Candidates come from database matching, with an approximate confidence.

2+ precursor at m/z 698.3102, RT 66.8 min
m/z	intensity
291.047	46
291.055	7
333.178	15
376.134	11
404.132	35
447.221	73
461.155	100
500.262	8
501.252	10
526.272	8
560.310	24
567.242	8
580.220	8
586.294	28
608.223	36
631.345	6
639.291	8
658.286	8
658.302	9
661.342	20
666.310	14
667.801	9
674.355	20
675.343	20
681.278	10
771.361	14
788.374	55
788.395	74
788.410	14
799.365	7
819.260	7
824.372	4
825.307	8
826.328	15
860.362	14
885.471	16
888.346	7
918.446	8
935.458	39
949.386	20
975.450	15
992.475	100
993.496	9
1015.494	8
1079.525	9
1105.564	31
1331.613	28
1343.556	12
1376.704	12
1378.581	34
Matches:
* C(+39.99)M(+15.99)LGFNNINDAK (probable)
PTMs: cyclised carbamidomethylation on C1 and oxidation on M2; Calculated mass: 1394.5959 Da; Explained intensity: 61%; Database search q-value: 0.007; Source protein: Uncharacterized protein (A0A6M4B9T0); Observed mass: 1394.606 Da; Stretches of unproven order: C1-M2, D10-K12
Annotation: y9 992.475, b4 461.155, y7 788.395, y4 447.221, b2 291.047, y8 935.458, b5 608.223, b3 404.132, y10 1105.564, y5 560.310, y6 674.355, b8 949.386, y3 333.178, y9-NH3 975.450, y7-NH3 771.361, parent-CH4SO(2+) 666.310, a3 376.134, y8-NH3 918.446

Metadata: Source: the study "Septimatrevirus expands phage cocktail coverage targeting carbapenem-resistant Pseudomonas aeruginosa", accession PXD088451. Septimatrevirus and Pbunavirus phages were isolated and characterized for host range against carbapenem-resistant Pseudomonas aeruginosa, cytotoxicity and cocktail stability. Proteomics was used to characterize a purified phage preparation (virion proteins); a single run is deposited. Proteins were digested with trypsin. Which instrument? timsTOF HT.